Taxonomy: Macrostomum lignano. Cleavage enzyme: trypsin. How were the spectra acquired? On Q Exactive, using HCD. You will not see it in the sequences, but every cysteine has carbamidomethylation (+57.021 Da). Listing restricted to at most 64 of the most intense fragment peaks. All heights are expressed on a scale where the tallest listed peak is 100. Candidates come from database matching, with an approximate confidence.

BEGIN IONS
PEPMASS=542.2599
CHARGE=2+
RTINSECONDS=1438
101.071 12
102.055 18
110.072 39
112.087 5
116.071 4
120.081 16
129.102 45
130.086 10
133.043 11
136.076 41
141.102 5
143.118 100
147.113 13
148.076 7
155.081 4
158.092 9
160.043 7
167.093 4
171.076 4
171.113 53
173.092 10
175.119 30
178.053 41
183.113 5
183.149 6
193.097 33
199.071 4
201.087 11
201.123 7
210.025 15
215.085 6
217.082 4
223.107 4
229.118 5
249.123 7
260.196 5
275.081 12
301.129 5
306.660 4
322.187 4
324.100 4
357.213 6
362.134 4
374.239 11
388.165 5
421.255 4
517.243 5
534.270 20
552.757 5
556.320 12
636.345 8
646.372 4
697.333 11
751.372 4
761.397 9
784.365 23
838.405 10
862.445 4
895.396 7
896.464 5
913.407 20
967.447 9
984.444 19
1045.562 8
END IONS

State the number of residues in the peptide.
Length: 9 residues.

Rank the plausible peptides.
VAESYCNLK
Match probability: 99%

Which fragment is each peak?
102.055  Imm-E
129.102  y1-H2O
130.086  y1-NH3
133.043  Imm-C(cam)
136.076  Imm-Y
143.118  a2
147.113  y1
171.113  b2
173.092  internal AE-CO
199.071  internal ES-H2O
201.087  internal AE
217.082  internal ES
260.196  y2
275.081  internal CN
324.100  internal YC
357.213  y3-NH3
374.239  y3
388.165  internal CNL
517.243  y4-NH3
534.270  y4
697.333  y5
784.365  y6
895.396  y7-H2O
913.407  y7
984.444  y8
Likely co-fragmented peptide: KVEYHESDSQVFR (3+), giving y1 175.119, y2 322.187, y3 421.255, y5 636.345, y6 751.372, y7 838.405, y8 967.447